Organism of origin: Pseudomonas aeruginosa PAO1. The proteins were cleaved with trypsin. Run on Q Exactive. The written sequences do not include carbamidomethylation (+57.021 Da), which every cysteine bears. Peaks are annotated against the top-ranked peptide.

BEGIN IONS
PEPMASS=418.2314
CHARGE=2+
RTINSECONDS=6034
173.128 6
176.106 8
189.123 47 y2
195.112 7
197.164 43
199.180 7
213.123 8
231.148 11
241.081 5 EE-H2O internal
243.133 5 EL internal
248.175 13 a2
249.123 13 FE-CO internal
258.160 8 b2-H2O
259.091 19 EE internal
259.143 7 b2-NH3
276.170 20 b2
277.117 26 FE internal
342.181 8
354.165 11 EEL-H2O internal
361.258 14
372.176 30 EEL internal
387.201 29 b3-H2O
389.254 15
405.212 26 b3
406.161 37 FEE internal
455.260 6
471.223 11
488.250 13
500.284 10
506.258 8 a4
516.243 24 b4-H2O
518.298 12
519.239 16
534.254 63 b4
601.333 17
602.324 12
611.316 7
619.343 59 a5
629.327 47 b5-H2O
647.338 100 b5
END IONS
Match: KFEELLG
Confidence: very strong, 98%
Modified residues: none
Precursor error: -0.6 ppm
Backbone bonds with an ion: 4 of 6